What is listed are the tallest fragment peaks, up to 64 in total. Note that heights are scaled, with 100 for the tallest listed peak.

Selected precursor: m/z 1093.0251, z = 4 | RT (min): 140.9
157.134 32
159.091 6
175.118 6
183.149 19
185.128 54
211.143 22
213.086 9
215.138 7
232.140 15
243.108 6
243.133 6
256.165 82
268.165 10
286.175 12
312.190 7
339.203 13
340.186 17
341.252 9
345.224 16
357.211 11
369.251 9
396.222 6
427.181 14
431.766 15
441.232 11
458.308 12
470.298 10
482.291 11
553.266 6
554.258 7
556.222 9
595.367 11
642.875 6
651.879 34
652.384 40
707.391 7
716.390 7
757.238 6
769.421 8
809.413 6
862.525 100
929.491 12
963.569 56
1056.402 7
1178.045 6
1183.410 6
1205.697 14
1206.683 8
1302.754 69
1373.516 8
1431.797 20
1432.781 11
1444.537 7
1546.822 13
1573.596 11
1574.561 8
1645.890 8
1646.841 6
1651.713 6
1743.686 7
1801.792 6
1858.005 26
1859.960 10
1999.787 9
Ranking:
1. ALALTGNQGIEAAMDWLMEHEDDPDVDEPLETPLGHILGR, fairly high
PTMs: none | Elemental formula: C189H294N50O65S2 | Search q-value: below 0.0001 | From protein: UBX domain-containing protein 1 (UBXN1, Q04323) | Taxon: Homo sapiens | Observed mass: 4368.071 Da
Peak labels:
157.13	a2
159.09	imm. W
175.12	y1
183.15	int. PL-CO
185.13	b2
211.14	int. PL
213.09	int. DP
215.14	int. LT
232.14	y2
243.11	int. NQ
243.13	int. IE
256.17	b3
268.17	int. PLG
286.18	int. ALT
312.19	int. TPL
340.19	int. EPL
341.25	a4
345.22	y3
369.25	b4
427.18	int. DPDV
431.77	y8++
441.23	int. PLET
458.31	y4
470.30	b5
482.29	y9++
556.22	int. PDVDE
595.37	y5
642.88	y12-H2O++
651.88	y12++
652.38	y6
707.39	y13-H2O++
769.42	b8
809.41	b9-NH3
862.53	y8
929.49	y17++
963.57	y9
1205.70	y11
1302.75	y12
1431.80	y13
1546.82	y14
1645.89	y15

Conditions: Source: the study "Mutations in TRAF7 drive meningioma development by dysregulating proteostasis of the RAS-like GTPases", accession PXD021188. Material from Homo sapiens was analysed. Conditions of this sample: material: primary meningeal cells; extract: tryptic digest, total proteome. Protease for the digest: trypsin. These spectra were measured on Q Exactive HF.